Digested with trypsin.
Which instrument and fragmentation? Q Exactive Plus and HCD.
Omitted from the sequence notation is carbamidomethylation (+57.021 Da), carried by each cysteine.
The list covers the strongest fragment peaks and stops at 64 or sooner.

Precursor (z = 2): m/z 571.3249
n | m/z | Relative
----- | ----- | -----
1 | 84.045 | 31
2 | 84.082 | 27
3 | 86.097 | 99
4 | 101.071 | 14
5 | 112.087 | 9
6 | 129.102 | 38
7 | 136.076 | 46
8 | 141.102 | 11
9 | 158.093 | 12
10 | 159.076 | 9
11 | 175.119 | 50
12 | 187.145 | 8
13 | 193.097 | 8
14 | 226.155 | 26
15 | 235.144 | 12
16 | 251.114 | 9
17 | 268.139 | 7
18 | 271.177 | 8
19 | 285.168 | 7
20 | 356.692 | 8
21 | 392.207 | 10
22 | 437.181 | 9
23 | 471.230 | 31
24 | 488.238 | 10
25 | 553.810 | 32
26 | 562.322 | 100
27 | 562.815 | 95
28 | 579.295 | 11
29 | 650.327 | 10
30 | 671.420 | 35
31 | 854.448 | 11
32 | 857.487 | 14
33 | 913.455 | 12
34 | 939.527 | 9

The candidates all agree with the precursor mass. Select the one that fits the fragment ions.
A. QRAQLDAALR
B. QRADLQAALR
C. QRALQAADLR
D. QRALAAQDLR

Answer: B (QRADLQAALR).

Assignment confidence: 0.99
Annotation:
175.119 y1
671.420 y6
857.487 y8
285.168 b2
471.230 b4
356.692 b6^2
392.207 b7^2
854.448 b8
158.093 y1-NH3
271.177 y2-NH3
268.139 b2-NH3
101.071 a1
562.322 p-H2O^2
562.815 p-NH3^2
84.045 immonium Q-NH3
86.097 immonium L/I
112.087 immonium R-NH3